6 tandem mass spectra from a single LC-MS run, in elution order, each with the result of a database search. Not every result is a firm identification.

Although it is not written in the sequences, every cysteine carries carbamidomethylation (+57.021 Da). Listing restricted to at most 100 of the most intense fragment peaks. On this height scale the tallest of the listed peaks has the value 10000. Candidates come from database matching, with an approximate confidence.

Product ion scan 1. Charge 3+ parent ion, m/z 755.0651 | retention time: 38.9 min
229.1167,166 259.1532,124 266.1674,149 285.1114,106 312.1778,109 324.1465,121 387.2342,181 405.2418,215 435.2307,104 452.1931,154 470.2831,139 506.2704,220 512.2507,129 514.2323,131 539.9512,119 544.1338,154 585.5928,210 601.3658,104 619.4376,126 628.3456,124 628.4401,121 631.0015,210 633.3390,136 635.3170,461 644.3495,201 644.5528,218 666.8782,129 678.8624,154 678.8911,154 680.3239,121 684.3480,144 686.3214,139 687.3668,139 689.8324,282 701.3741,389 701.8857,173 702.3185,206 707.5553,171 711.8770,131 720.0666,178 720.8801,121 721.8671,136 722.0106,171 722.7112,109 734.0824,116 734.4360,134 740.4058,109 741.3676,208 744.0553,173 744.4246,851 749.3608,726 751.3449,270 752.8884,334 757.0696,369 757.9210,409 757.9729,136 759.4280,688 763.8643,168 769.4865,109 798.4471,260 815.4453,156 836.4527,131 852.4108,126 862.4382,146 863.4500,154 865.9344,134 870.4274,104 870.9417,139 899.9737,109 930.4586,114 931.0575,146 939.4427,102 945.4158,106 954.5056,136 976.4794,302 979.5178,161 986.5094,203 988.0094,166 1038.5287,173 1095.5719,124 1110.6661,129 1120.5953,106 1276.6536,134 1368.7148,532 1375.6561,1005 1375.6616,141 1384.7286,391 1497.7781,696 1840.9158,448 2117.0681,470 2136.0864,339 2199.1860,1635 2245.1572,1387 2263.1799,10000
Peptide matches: {"KYIQNIKPSGGTNINEALM(+15.99)R": 0.99}
Chemical formula: C97H163N29O31S | Matched intensity: 49% | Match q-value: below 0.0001 | Protein match: Inter-alpha-trypsin inhibitor heavy chain 2 (itih2, A0A8D0D569)
Explained peaks: 387.2342 -> b(3)-H2O | 405.2418 -> b(3) | 435.2307 -> y(3) | 506.2704 -> y(4) | 635.3170 -> y(5) | 644.3495 -> b(12)++ | 701.3741 -> b(13)++ | 749.3608 -> y(6) | 757.9210 -> b(14)++ | 862.4382 -> y(7) | 865.9344 -> y(16)++ | 870.9417 -> b(16)-NH3++ | 954.5056 -> y(18)-CH4SO++ | 976.4794 -> y(8) | 986.5094 -> y(18)++ | 1375.6616 -> y(13) | 1384.7286 -> b(13)-NH3 | 1497.7781 -> b(14)-NH3 | 1840.9158 -> y(17)-H2O | 2117.0681 -> y(19)-H2O | 2263.1799 -> parent

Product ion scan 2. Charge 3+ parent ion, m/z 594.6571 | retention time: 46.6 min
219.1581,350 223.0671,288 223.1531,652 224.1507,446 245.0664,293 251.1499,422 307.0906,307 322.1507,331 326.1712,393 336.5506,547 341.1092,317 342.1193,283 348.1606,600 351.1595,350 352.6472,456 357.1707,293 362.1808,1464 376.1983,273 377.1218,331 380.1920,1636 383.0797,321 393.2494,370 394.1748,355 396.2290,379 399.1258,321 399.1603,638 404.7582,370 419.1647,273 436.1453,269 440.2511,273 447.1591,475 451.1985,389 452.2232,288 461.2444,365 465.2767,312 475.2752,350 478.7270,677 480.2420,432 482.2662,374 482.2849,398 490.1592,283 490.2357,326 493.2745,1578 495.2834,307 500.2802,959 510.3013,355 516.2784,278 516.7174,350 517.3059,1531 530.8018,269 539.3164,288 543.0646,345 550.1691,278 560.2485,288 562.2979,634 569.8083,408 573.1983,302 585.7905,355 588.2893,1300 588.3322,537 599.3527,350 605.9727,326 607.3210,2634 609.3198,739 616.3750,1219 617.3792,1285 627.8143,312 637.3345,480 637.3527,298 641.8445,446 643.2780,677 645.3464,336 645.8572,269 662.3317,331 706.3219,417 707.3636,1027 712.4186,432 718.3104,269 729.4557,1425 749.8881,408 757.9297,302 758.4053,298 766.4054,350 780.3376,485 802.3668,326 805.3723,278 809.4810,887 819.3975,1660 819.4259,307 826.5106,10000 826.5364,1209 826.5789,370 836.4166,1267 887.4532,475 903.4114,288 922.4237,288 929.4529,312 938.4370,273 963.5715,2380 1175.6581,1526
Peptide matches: {"HLEINPDHPIVQTLR": 0.99}
Chemical formula: C79H128N24O23 | Matched intensity: 53% | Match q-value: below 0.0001
Explained peaks: 223.1531 -> a(2) | 251.1499 -> b(2) | 362.1808 -> b(3)-H2O | 380.1920 -> b(3) | 404.7582 -> y(7)-H2O++ | 465.2767 -> a(4) | 475.2752 -> b(4)-H2O | 478.7270 -> b(8)++ | 482.2849 -> y(8)++ | 493.2745 -> b(4) | 500.2802 -> y(4)-NH3 | 517.3059 -> y(4) | 530.8018 -> y(9)-H2O++ | 539.3164 -> PIVQT internal | 588.3322 -> y(10)++ | 599.3527 -> y(5)-NH3 | 607.3210 -> b(5) | 616.3750 -> y(5) | 645.3464 -> y(11)++ | 729.4557 -> y(6) | 766.4054 -> y(13)++ | 802.3668 -> b(7)-NH3 | 809.4810 -> y(7)-NH3 | 819.3975 -> b(7) | 826.5106 -> y(7) | 938.4370 -> b(8)-H2O | 963.5715 -> y(8) | 1175.6581 -> y(10)

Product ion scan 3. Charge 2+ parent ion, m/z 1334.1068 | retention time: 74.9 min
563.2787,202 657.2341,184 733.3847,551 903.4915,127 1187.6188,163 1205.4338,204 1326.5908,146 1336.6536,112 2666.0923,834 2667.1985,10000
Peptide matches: {"EDTCDGDSGGPLLYNGIAVGITSNGGK": 0.60}
Explained peaks: 563.2787 -> y(6) | 733.3847 -> y(8) | 903.4915 -> y(10) | 1187.6188 -> y(13)

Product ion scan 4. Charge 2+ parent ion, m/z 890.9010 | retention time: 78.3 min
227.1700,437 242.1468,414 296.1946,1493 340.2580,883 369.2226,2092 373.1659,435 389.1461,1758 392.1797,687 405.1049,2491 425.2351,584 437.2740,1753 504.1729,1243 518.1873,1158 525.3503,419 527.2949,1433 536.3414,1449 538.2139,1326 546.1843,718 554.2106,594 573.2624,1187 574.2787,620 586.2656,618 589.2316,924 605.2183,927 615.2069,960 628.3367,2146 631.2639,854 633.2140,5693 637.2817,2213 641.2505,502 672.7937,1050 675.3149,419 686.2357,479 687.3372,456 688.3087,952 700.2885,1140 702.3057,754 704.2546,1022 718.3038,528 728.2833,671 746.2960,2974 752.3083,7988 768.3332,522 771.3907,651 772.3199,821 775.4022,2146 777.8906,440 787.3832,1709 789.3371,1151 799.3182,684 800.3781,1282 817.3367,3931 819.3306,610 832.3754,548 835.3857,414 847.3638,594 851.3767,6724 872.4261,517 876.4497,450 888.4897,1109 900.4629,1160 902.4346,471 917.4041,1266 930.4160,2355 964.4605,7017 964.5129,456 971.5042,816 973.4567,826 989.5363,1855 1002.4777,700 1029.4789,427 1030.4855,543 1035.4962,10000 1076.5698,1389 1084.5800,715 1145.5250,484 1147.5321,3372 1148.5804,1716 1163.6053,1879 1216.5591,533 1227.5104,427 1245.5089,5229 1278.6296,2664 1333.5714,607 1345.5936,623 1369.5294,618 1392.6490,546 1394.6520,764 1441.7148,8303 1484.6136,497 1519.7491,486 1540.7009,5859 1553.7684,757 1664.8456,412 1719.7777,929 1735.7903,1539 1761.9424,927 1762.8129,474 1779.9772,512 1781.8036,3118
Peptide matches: {"DLCDELALVDVM(+15.99)EDK": 0.99}
Chemical formula: C73H121N17O30S2 | Matched intensity: 46% | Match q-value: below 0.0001 | Protein match: L-lactate dehydrogenase (ldha, A0A8D0ALP3)
Explained peaks: 373.1659 -> y(3)-H2O | 389.1461 -> b(3) | 405.1049 -> CDE internal | 504.1729 -> b(4) | 518.1873 -> LCDE internal | 538.2139 -> y(4) | 605.2183 -> a(5) | 615.2069 -> b(5)-H2O | 633.2140 -> b(5) | 637.2817 -> y(5) | 688.3087 -> y(12)-NH3++ | 718.3038 -> a(6) | 728.2833 -> b(6)-H2O | 746.2960 -> b(6) | 752.3083 -> y(6) | 768.3332 -> y(13)-NH3++ | 787.3832 -> y(7)-CH4SO | 789.3371 -> a(7) | 799.3182 -> b(7)-H2O | 817.3367 -> b(7) | 851.3767 -> y(7) | 900.4629 -> y(8)-CH4SO | 930.4160 -> b(8) | 964.4605 -> y(8) | 971.5042 -> y(9)-CH4SO | 1029.4789 -> b(9) | 1030.4855 -> b(9) isotope | 1035.4962 -> y(9) | 1084.5800 -> y(10)-CH4SO | 1148.5804 -> y(10) | 1392.6490 -> y(12)

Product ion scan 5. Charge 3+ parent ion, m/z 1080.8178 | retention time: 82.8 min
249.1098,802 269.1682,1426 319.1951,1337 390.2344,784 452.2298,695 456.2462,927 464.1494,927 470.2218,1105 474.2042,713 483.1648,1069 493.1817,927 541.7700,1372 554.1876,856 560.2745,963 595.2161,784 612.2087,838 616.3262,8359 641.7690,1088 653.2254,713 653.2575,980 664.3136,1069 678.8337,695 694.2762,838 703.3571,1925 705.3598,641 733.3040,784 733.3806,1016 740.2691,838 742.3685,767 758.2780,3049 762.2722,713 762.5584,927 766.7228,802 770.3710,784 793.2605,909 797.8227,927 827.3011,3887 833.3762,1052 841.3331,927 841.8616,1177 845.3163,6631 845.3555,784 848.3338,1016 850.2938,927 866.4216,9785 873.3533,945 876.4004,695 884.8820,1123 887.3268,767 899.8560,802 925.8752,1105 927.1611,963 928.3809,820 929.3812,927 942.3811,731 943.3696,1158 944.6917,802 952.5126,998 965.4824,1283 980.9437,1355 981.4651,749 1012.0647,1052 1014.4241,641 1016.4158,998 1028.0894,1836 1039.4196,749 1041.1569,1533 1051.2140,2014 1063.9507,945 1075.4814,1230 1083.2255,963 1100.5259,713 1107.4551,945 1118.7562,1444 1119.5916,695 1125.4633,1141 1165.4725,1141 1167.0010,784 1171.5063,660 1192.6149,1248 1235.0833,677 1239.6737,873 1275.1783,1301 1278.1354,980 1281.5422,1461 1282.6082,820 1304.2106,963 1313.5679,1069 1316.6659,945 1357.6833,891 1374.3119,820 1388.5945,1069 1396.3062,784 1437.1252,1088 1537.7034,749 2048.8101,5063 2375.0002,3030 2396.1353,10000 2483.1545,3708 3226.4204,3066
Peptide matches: {"TMSM(+15.99)QYSPPELSEDCLYLNVYSPAEATK": 0.55, "TM(+15.99)SMQYSPPELSEDCLYLNVYSPAEATK": 0.35}
Protein match: Carboxylic ester hydrolase (ces3, A0A8C9ZGY3)
Explained peaks (top candidate): 319.1951 -> y(3) | 390.2344 -> LYL internal | 470.2218 -> PAEAT internal | 595.2161 -> b(5) | 616.3262 -> y(6) | 703.3571 -> y(7) | 740.2691 -> b(6)-H2O | 758.2780 -> b(6) | 827.3011 -> b(7)-H2O | 845.3163 -> b(7) | 866.4216 -> y(8) | 942.3811 -> b(8) | 965.4824 -> y(9) | 1039.4196 -> b(9) | 1192.6149 -> y(11) | 1281.5422 -> b(11) | 2048.8101 -> b(17) | 2375.0002 -> b(20) | 2396.1353 -> y(21) | 2483.1545 -> y(22)

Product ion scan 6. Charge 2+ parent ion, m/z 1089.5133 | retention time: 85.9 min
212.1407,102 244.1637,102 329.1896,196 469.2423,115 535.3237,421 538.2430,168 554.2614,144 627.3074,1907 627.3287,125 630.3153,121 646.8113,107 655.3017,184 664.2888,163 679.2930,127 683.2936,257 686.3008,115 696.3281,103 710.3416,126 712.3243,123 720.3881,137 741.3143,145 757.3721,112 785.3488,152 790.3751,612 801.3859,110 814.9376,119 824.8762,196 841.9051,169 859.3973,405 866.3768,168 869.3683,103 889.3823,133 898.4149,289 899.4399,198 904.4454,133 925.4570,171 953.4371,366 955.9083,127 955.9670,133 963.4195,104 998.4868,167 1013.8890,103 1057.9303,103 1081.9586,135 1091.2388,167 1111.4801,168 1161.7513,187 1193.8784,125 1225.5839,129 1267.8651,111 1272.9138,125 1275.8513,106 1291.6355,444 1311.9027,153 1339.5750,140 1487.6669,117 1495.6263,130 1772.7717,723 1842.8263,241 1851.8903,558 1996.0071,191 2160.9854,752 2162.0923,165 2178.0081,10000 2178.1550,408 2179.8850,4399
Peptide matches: {"YYGLGEGFPLQYYPYYGK": 0.80, "YYGIGEGFPLQYYPYYGK": 0.10}
Explained peaks (top candidate): 554.2614 -> b(5) | 627.3074 -> y(5) | 655.3017 -> a(6) | 683.2936 -> b(6) | 790.3751 -> y(6) | 953.4371 -> y(7) | 1225.5839 -> b(11) | 1291.6355 -> y(10) | 1851.8903 -> y(16) | 2178.0081 -> parent

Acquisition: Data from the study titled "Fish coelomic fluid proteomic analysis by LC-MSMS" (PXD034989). Proteins were proteolysed with trypsin. Spectra from timsTOF Pro.